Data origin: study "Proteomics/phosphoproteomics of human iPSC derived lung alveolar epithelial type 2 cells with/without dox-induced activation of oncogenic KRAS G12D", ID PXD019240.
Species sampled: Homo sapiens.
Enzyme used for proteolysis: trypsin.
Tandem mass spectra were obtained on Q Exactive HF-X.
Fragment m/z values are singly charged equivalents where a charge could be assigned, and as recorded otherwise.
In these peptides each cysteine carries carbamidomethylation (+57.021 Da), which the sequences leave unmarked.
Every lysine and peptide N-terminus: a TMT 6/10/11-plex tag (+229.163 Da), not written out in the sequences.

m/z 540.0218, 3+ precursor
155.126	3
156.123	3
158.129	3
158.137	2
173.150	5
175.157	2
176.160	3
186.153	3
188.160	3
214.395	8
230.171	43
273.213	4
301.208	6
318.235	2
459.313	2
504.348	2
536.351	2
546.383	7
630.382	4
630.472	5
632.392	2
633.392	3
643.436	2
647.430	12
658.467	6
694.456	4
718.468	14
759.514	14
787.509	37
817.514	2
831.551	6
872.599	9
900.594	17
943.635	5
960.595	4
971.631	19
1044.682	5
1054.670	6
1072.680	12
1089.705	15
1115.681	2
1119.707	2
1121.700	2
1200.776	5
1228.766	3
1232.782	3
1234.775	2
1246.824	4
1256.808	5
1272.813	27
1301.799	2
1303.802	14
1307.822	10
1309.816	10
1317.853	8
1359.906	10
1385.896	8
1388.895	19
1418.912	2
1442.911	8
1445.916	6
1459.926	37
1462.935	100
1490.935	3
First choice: AKELATKLG (0.99)
Modified residues: only the fixed ones | Elemental formula: C65[13C]12H135N14[15N]3O19 | Theoretical neutral mass: 1617.0434 Da | Intensity explained: 40% | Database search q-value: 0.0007 | Precursor neutral mass: 1617.044 Da
Ions assigned:
  546.383 y3
  647.430 y4
  718.468 y5
  831.551 y6
  960.595 y7
  1317.853 y8
  301.208 b1
  658.467 b2
  787.509 b3
  900.594 b4
  971.631 b5
  1072.680 b6
  1054.670 b6-H2O
  273.213 a1
  630.472 a2
  759.514 a3
  872.599 a4
  943.635 a5
  1044.682 a6
  643.436 internal-LATK
  230.171 tag ion